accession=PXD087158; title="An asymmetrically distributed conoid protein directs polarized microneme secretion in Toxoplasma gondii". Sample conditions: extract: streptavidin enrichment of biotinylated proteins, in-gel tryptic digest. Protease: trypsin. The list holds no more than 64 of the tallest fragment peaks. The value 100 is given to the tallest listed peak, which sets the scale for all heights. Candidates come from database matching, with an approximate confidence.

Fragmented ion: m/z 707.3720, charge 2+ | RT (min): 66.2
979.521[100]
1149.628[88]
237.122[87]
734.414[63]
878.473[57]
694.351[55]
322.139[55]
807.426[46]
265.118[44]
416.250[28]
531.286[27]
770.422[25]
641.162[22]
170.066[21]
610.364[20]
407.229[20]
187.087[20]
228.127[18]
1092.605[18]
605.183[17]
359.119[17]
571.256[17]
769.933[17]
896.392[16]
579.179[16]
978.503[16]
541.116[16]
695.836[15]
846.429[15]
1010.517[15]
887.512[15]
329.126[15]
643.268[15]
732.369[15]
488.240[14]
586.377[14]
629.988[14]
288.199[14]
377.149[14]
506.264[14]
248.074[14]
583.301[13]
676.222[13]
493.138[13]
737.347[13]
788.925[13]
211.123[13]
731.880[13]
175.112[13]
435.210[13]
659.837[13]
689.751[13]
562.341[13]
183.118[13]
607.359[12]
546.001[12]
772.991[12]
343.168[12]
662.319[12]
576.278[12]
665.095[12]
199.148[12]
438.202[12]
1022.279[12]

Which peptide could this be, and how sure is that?
* TYGLTALYDQLR (0.99)

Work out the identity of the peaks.
237.122 [a2], 265.118 [b2], 288.199 [y2], 322.139 [b3], 531.286 [y4], 694.351 [y5], 878.473 [y7], 979.521 [y8], 1092.605 [y9], 1149.628 [y10]

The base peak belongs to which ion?
You are looking at y8 at m/z 979.521, which corresponds to the last 8 residues (TALYDQLR), charge 1+.

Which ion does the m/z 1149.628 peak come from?
The ion at m/z 1149.628 is y10, corresponding to the last 10 residues (GLTALYDQLR), charge 1+.

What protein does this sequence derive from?
Coatomer protein complex, subunit alpha, putative (TGME49_240650, A0A125YGM1), residues 820 to 831.

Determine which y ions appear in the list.
y2, y4, y5, y7, y8, y9 and y10.